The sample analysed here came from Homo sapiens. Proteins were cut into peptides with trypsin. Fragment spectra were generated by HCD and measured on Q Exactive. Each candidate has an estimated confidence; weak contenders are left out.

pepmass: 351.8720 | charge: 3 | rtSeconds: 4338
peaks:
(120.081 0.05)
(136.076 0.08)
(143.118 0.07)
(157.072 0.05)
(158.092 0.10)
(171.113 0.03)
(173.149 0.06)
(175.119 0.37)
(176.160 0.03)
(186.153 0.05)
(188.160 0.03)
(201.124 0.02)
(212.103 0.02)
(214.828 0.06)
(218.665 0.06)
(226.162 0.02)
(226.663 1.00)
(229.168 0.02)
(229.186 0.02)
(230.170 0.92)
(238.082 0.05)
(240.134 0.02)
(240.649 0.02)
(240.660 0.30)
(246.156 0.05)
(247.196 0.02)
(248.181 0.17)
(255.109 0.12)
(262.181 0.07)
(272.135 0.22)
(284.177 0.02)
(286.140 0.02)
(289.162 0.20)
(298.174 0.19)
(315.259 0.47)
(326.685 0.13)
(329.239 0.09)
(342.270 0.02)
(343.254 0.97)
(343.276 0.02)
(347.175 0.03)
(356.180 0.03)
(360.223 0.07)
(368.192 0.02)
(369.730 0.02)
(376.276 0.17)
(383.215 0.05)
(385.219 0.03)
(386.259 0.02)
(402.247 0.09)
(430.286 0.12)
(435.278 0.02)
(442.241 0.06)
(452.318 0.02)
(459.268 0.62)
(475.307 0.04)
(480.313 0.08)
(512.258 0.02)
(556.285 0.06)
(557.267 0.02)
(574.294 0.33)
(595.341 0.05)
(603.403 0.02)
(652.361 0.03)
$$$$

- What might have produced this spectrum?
  (tmt)-LHN(deam)GINR (99%)

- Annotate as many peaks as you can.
  143.118 -> int GI-CO, 158.092 -> y1-NH3+, 171.113 -> int GI, 175.119 -> y1+, 230.170 -> whole tag, 240.660 -> b2++, 272.135 -> y2-NH3+, 286.140 -> int N(deam)GI, 289.162 -> y2+, 298.174 -> b3++, 315.259 -> a1+, 326.685 -> b4++, 343.254 -> b1+, 356.180 -> y6++, 385.219 -> y3-NH3+, 402.247 -> y3+, 442.241 -> y4-NH3+, 452.318 -> a2+, 459.268 -> y4+, 480.313 -> b2+, 557.267 -> y5-NH3+, 574.294 -> y5+, 595.341 -> b3+, 652.361 -> b4+

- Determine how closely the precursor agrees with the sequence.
  Calculation gives m/z 351.8716, hence an error of +1.1 ppm.

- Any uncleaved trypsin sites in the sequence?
  No, none.

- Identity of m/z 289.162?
  m/z 289.162 is due to y2+, that is, the last 2 residues (NR), charge 1+.